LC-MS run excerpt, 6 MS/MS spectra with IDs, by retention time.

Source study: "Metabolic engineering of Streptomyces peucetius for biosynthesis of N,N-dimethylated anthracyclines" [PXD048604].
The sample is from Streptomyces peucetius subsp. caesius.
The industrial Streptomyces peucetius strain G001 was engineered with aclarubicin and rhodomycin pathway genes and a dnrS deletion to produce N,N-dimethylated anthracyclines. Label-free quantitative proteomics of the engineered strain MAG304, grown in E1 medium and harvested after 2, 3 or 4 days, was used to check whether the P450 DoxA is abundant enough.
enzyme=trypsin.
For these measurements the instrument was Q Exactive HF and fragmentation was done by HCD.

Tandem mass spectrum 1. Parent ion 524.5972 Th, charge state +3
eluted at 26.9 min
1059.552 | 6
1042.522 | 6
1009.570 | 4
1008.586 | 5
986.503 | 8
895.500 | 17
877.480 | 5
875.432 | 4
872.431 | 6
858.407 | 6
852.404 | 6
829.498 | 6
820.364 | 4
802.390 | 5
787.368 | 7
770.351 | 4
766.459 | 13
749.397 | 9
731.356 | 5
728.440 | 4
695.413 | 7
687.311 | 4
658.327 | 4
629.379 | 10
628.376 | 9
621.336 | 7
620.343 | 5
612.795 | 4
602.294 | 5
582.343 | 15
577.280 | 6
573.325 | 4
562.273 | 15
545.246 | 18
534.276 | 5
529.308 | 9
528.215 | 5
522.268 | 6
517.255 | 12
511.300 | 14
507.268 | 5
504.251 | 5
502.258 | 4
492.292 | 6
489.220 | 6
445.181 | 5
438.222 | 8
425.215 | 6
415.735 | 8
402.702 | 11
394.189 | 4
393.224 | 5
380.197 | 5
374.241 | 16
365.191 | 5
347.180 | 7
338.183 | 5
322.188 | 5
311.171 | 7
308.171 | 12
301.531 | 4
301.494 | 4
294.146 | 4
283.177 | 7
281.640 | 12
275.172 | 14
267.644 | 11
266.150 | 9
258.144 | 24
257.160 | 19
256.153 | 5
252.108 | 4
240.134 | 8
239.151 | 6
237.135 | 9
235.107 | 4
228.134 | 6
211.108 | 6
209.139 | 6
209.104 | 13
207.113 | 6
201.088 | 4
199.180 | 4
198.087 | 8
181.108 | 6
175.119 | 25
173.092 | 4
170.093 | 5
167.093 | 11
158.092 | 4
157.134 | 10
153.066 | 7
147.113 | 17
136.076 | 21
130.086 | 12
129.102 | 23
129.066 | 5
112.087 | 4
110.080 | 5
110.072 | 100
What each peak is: 175.119 y1+, 136.076 Y immonium, 157.134 a2+, 577.280 y9++, 338.183 y2+, 502.258 b5-H2O+, 112.087 R-NH3 immonium, 158.092 y1-NH3+, 612.795 y10++
Ranked matches:
1. LAYATAEQEEKYR	fairly confident
Matched intensity: 9%
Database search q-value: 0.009
Measured neutral mass: 1570.770 Da

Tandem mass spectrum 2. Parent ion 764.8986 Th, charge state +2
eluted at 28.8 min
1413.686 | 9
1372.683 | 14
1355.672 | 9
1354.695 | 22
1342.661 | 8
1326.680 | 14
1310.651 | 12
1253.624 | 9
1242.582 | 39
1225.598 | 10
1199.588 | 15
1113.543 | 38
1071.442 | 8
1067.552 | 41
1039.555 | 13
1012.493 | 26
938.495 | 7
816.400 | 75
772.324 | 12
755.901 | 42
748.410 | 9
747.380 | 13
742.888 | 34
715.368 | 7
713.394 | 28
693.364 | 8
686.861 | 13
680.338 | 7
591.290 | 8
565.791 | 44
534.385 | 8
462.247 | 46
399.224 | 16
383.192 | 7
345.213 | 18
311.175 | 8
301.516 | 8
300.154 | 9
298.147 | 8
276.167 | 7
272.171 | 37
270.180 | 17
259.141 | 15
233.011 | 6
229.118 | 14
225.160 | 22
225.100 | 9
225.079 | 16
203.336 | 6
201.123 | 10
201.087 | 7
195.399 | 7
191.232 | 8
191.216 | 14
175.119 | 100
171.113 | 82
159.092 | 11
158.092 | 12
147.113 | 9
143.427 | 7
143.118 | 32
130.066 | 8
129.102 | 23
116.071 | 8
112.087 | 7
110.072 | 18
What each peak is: 175.119 y1+, 171.113 b2+, 816.400 y6+, 462.247 y3+, 565.791 y9++, 755.901 parent-H2O++, 1067.552 b10+, 1242.582 y10-NH3+, 1113.543 y9-NH3+, 143.118 a2+, 713.394 b7+, 1012.493 y8-NH3+, 270.180 b3+, 399.224 b4+, 259.141 y2-NH3+, 229.118 int(VE), 1039.555 a10+, 158.092 y1-NH3+, 159.092 W immonium, 201.123 int(VE-CO), 1253.624 b11+, 300.154 int(AVE), 591.290 y4+, 715.368 y12++, 938.495 b9+, 112.087 R-NH3 immonium, 276.167 y2+
Ranked matches:
1. VAVETGRPQEWTR	confident
Matched intensity: 61%
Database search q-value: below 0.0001
Measured neutral mass: 1527.783 Da

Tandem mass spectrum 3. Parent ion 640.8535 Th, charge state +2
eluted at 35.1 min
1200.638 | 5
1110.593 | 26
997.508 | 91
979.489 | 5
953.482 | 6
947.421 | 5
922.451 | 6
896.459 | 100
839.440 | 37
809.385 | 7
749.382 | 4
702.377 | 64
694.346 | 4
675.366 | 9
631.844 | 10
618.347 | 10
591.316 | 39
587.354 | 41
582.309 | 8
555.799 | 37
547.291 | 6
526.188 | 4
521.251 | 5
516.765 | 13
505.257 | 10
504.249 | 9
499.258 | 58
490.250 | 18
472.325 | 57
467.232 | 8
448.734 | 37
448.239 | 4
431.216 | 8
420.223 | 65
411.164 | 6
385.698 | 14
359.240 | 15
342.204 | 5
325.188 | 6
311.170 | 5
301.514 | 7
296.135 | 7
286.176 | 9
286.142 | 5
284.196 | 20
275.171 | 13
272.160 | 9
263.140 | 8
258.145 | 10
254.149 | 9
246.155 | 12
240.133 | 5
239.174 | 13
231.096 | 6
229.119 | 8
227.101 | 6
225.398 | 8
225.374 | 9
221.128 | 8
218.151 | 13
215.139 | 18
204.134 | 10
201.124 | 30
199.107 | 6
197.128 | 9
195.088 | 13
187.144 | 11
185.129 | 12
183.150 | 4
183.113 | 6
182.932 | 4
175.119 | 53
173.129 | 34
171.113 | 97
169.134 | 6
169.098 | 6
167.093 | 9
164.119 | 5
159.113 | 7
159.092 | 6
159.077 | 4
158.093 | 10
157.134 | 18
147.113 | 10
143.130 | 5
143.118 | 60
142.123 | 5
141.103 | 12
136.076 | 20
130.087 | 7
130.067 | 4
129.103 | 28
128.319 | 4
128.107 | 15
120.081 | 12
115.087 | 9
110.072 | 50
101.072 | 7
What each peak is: 896.459 y8+, 171.113 b2+, 997.508 y9+, 420.223 y7++, 702.377 y6+, 143.118 a2+, 499.258 y9++, 472.325 y4+, 175.119 y1+, 110.072 H immonium, 587.354 y5+, 591.316 y11++, 839.440 y7+, 448.734 y8++, 555.799 y10++, 201.124 int(DI-CO), 1110.593 y10+, 284.196 b3+, 490.250 y9-H2O++, 157.134 int(AL-CO), 215.139 int(LT), 359.240 y3+, 195.088 int(GH), 246.155 y2+, 185.129 int(AL), 187.144 int(LT-CO), 158.093 y1-NH3+, 631.844 parent-H2O++, 286.176 int(ALT), 167.093 int(GH-CO), 197.128 int(LT-H2O), 254.149 int(LTG-H2O), 272.160 int(LTG), 229.119 int(DI), 582.309 y11-H2O++, 809.385 b8+, 296.135 int(TGH), 547.291 y10-NH3++, 411.164 int(TGHD), 342.204 int(DIL), 979.489 y9-H2O+, 694.346 b7+, 159.077 int(TG)
Ranked matches:
1. VALTGHDDILAR	confident
Matched intensity: 72%
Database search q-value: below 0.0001
Measured neutral mass: 1279.692 Da

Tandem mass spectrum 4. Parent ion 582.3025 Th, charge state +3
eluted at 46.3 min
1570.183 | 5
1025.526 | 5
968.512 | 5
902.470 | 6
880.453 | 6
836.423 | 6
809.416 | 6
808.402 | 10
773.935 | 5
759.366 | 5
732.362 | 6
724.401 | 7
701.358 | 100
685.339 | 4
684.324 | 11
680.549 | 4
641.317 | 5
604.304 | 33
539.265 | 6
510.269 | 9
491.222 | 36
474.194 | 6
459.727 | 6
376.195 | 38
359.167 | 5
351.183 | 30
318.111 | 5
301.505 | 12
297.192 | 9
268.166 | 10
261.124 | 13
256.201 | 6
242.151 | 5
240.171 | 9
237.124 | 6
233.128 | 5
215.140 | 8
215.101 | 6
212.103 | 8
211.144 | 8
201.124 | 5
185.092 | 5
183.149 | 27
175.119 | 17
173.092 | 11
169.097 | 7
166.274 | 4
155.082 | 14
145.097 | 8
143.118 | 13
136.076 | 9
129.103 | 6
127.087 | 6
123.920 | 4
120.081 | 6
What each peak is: 701.358 y6+, 376.195 y3+, 491.222 y4+, 604.304 y5+, 351.183 y6++, 183.149 int(IP-CO), 175.119 y1+, 155.082 b2-H2O+, 173.092 b2+, 268.166 b3-H2O+, 211.144 int(IP), 145.097 a2+, 212.103 int(GPG), 215.140 int(TL), 474.194 y4-NH3+, 759.366 b8-H2O+, 359.167 y3-NH3+, 968.512 y9+
Ranked matches:
1. ATLTTTMGPGIPLDSNR	confident
Matched intensity: 60%
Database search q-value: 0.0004
Measured neutral mass: 1743.886 Da

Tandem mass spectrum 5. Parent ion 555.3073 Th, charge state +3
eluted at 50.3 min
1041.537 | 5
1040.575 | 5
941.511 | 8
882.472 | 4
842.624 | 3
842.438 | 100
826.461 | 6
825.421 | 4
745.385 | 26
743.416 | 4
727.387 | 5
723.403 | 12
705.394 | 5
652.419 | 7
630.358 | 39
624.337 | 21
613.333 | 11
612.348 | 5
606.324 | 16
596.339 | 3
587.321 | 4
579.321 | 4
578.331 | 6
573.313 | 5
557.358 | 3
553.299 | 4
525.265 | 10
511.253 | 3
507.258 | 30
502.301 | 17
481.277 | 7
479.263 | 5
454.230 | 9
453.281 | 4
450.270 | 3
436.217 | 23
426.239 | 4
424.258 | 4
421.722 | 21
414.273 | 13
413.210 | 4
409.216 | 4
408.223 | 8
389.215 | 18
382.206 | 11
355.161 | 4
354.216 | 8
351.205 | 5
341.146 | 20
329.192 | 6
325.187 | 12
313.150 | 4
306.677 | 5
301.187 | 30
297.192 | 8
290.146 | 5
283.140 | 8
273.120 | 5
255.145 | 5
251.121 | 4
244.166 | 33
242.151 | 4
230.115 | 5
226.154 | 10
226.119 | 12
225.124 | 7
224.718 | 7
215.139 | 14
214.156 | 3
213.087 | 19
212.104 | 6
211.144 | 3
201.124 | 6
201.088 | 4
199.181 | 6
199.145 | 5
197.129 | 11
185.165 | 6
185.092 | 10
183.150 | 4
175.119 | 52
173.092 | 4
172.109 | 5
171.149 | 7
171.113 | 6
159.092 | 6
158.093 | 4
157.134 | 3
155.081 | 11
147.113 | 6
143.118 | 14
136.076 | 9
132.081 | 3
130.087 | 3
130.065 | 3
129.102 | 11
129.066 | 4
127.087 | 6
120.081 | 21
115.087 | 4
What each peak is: 842.438 y7+, 175.119 y1+, 630.358 y5+, 507.258 b6-H2O+, 745.385 y6+, 436.217 b5-H2O+, 624.337 b7+, 421.722 y7++, 341.146 int(PDQ), 213.087 int(PD), 389.215 y3+, 502.301 y4+, 606.324 b7-H2O+, 143.118 int(LG-CO), 215.139 a2+, 226.119 int(PGA), 325.187 int(LGPG), 723.403 b8+, 613.333 y5-NH3+, 197.129 int(VP), 155.081 int(GP), 185.092 int(PD-CO), 525.265 b6+, 454.230 b5+, 283.140 int(GPGA), 941.511 y8+, 225.124 b2-H2O+, 171.149 int(VV-CO), 127.087 int(GP-CO), 212.104 int(GPG), 171.113 int(LG), 306.677 y5-H2O++, 612.348 y5-H2O+, 290.146 y2+, 199.145 int(VV), 705.394 b8-H2O+, 273.120 y2-NH3+, 1040.575 y9+, 424.258 int(PGAVV), 553.299 int(PDQIV), 242.151 int(QI), 129.066 int(GA), 413.210 y7-NH3++, 158.093 y1-NH3+, 214.156 int(QI-CO), 596.339 a7+
Ranked matches:
1. ELGPGAVVVPDQIVDR	confident
Matched intensity: 64%
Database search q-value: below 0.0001
Measured neutral mass: 1662.900 Da

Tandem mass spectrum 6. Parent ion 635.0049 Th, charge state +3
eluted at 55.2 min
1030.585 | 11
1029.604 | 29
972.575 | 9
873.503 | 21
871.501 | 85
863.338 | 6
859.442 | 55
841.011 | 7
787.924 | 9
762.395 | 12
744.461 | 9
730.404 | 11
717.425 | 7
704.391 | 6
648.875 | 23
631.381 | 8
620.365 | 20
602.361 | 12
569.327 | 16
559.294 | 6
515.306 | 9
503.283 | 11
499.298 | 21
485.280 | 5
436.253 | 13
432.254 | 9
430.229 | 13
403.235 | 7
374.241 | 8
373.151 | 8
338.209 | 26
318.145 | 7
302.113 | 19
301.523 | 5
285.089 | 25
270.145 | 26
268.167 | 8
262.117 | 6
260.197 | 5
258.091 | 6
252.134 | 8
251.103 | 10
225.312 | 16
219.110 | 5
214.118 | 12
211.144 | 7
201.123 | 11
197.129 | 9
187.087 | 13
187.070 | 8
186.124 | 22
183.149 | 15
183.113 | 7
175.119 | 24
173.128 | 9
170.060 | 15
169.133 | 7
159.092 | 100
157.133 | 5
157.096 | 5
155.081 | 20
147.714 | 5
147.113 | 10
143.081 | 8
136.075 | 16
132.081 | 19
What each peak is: 159.092 W immonium, 1029.604 y9+, 648.875 y12++, 873.503 y7+, 620.365 y11++, 136.075 Y immonium, 730.404 y13++, 503.283 y4+, 147.113 y1+, 972.575 y8+, 787.924 y14++, 515.306 y9++, 744.461 y6+, 268.167 int(GPL), 374.241 y3+, 631.381 y5+, 143.081 b2+, 373.151 int(AWD), 318.145 int(YGP), 485.280 y4-H2O+, 260.197 y2+
Ranked matches:
1. AAWDYGPLGVELKENIK	confident
Matched intensity: 34%
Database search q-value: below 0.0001
Measured neutral mass: 1901.993 Da